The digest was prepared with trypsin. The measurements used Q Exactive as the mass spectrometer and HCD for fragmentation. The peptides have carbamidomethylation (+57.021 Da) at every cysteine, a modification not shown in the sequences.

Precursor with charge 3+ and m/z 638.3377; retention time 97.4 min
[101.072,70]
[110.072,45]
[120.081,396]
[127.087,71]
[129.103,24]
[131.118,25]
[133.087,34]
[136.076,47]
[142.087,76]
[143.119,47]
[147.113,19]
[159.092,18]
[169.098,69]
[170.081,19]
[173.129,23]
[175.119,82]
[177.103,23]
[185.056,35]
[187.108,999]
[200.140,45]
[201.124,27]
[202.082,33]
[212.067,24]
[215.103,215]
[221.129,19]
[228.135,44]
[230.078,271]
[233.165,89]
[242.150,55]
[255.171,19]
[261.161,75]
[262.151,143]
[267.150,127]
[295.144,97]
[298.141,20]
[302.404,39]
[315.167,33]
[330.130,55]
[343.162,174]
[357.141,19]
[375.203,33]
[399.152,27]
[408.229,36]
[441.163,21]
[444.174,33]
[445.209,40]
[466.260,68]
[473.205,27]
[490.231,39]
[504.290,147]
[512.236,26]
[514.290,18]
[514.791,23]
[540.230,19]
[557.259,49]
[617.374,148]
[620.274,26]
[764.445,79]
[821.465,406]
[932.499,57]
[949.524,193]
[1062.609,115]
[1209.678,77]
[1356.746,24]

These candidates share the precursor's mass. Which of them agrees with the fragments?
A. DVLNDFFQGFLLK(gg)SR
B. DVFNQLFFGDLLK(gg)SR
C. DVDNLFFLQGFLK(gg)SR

C, namely DVDNLFFLQGFLK(gg)SR.

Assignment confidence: confident, 99%
Ion assignments:
- Imm-Q, 101.072
- Imm-F, 120.081
- y1, 175.119
- a2, 187.108
- internal NL-CO, 200.140
- internal DN-CO, 202.082
- b2, 215.103
- internal NL, 228.135
- internal DN, 230.078
- internal LF-CO, 233.165
- internal LQ, 242.150
- internal LF, 261.161
- y2, 262.151
- internal FF-CO, 267.150
- internal FF, 295.144
- b3, 330.130
- internal DNL, 343.162
- internal NLF, 375.203
- internal LFF, 408.229
- b4, 444.174
- y7-H2O++, 466.260
- internal DNLF, 490.231
- y3, 504.290
- b5-NH3, 540.230
- b5, 557.259
- y4, 617.374
- y5, 764.445
- y6, 821.465
- y7-NH3, 932.499
- y7, 949.524
- y8, 1062.609
- y9, 1209.678
- y10, 1356.746